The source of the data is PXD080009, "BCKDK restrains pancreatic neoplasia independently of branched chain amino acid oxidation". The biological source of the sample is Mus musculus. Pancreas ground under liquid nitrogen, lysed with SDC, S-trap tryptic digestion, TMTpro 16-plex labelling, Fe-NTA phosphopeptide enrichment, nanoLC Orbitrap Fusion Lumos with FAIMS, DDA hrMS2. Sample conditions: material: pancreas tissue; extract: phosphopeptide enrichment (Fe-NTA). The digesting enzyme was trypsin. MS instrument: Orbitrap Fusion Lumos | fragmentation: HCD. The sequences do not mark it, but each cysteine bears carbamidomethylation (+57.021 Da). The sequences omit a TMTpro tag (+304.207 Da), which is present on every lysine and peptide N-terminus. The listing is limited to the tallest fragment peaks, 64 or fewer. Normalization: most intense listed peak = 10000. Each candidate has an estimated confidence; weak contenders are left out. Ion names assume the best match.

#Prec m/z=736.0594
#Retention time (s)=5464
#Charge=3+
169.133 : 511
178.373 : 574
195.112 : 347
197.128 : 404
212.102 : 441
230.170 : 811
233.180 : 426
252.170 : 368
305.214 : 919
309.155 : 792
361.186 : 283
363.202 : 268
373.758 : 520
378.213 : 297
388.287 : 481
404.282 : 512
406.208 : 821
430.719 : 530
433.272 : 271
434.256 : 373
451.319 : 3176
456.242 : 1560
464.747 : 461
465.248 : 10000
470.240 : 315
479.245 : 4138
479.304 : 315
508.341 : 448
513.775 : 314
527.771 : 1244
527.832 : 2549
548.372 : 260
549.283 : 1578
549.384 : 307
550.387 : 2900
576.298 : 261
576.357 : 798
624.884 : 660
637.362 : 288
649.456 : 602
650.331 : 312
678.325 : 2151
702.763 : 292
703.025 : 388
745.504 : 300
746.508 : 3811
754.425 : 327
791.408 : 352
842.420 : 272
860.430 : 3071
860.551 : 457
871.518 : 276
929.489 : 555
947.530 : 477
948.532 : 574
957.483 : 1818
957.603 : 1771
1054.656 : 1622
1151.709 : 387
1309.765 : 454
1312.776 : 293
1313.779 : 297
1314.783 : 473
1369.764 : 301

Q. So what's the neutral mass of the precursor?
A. Evaluating 3 × (m/z − 1.00728) gives 2205.156 Da.

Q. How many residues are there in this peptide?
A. 14 residues long.

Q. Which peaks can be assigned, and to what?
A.
746.508	y4
451.319	y1
860.430	b5-H3PO4
550.387	y2
527.832	y7^2+
678.325	b3
957.483	b6-H3PO4
957.603	y6
1054.656	y7
549.283	b2
305.214	tag ion
406.208	internal PPPN
576.357	y8^2+
309.155	internal PPN
624.884	y9^2+
649.456	y3
373.758	y4^2+
169.133	internal PV-CO
860.551	y5
212.102	internal PN
197.128	internal PV
1151.709	y8
434.256	b1
791.408	b4
195.112	internal PP
479.304	y6^2+
650.331	a3

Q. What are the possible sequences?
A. EDEIS[Phospho]PPPPNPVVK - confident, 99%

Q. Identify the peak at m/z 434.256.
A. The ion observed at m/z 434.256 is b1. It represents the first residue (E), charge 1+.